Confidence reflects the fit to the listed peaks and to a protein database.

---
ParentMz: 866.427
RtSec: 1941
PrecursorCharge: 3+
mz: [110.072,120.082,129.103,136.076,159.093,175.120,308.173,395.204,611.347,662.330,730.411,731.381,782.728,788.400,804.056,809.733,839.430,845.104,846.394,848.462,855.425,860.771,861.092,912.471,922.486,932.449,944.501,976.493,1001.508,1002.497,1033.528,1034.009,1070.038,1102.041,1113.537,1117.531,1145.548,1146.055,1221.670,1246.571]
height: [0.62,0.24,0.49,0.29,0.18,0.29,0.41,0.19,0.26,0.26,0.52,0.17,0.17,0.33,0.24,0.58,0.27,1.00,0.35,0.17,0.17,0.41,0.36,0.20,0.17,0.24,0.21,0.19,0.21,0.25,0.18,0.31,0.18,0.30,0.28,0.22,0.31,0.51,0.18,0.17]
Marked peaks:
immonium H: 110.072
immonium Y: 136.076
immonium W: 159.093
y1: 175.120
b3: 308.173
b4: 395.204
y11^2+: 730.411
y18-CH4SO^2+: 1070.038
y18^2+: 1102.041
y19^2+: 1145.548
y19^2+ M+1: 1146.055
ID: AVHSHDGM(ox)TADWVRLPYEVLER
Confidence: 60%
Alternative assignments: something unlisted 40%
Precursor neutral mass: 2596.259 Da

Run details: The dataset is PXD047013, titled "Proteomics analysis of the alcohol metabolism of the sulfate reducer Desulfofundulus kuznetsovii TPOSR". Material from Desulfofundulus sp. TPOSR was analysed. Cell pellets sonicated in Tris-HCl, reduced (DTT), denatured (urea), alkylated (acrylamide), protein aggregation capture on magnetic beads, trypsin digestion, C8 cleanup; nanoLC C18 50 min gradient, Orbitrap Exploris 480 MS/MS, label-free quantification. Sample details: strain: TPOSR (DSM 110707); genome: GCF_011393055.1; material: cells; treatment: lactate (20 mM) as electron donor; time: mid-exponential phase. Digestion of the proteins employed trypsin. Measured on Orbitrap Exploris 480 (HCD).